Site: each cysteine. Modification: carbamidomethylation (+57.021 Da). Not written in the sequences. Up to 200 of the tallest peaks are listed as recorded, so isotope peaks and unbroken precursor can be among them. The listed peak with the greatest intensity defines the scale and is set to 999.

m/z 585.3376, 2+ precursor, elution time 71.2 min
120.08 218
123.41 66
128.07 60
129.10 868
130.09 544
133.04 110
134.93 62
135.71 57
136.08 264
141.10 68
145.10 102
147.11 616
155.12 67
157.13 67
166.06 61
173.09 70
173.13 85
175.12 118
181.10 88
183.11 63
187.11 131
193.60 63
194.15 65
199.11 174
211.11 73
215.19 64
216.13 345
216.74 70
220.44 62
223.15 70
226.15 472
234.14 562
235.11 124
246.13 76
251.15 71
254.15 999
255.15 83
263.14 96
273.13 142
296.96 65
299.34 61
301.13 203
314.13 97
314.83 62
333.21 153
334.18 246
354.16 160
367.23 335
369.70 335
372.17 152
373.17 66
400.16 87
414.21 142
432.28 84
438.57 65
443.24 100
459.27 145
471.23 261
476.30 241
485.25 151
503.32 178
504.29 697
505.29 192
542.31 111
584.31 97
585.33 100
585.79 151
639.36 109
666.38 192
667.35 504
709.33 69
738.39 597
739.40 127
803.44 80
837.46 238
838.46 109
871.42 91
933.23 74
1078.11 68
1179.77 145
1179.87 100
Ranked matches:
1) [Delta:H(2)C(2)]-LNLHYAVVSK, 90%
Calculated monoisotopic mass: 1168.6604 Da
Precursor mass error: +0.2 ppm
Cleavages seen: 8 of 9
Neutral mass: 1168.661 Da
Peaks accounted for: b2 (254.15); y1-H2O (129.10); b4 (504.29); y1 (147.11); b6 (738.39); y2 (234.14); y1-NH3 (130.09); b5 (667.35); a2 (226.15); y2-H2O (216.13); b6++ (369.70); b3 (367.23); imm(Y) (136.08); int HYAV (471.23); b5++ (334.18); a4 (476.30); b7 (837.46); int HY (301.13); y6 (666.38); b4 iso1 (505.29); y5 (503.32); y3 (333.21); int HYA (372.17); int LHYA (485.25); int HY-CO (273.13); int LHY (414.21); int VS (187.11); b6 iso1 (739.40); int YA (235.11); a5 (639.36); b7 iso1 (838.46); parent++ (585.33); y4 (432.28); b2 iso1 (255.15); y7 (803.44); int LH (251.15); int LH-CO (223.15); int HYA iso1 (373.17)

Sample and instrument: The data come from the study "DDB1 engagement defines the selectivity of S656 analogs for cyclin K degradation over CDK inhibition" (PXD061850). Taxonomy: Homo sapiens. The sample: strain: OCI-AML5; material: cells. Protease: trypsin. Which instrument and fragmentation? Q Exactive HF and HCD.